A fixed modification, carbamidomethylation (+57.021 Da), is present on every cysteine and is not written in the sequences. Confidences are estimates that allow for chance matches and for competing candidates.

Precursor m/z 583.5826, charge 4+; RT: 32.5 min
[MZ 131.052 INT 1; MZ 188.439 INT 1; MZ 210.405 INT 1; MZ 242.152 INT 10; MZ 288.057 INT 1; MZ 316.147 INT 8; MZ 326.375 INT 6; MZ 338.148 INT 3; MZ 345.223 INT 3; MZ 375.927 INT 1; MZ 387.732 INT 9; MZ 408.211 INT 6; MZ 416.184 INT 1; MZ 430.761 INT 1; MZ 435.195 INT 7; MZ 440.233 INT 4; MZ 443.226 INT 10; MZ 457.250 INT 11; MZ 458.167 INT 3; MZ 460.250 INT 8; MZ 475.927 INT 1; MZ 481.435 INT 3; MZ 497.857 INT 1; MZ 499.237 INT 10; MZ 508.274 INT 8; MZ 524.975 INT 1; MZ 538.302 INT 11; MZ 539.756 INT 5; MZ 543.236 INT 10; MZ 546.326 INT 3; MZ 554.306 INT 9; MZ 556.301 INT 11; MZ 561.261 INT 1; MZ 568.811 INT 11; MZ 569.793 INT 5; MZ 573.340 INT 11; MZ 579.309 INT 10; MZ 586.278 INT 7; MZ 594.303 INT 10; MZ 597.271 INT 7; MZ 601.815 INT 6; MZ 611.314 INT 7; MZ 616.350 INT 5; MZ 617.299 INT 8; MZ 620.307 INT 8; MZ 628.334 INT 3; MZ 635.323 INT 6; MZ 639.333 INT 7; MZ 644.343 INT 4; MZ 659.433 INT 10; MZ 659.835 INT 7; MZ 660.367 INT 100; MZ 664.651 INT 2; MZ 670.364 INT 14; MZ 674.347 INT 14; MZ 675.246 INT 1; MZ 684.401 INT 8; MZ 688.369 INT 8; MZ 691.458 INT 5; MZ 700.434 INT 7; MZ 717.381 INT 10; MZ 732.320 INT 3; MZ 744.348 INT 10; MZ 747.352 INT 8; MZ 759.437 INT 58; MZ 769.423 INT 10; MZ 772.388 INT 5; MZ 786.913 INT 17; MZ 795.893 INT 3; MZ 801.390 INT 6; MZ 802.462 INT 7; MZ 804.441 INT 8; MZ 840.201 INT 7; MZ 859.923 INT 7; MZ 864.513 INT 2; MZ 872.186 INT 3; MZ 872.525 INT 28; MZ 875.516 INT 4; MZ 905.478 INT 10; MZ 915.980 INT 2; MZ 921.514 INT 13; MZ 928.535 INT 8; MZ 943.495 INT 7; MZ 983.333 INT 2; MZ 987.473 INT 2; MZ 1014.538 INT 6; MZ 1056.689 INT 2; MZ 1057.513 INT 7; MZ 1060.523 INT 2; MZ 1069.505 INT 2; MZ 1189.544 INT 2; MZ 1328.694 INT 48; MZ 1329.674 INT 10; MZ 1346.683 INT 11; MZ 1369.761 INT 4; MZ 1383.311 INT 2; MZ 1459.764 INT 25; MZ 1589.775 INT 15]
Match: unknown
Observed mass: 2330.301 Da

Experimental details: organism=Homo sapiens. Peptides were generated by digestion with trypsin. Data acquired on maXis.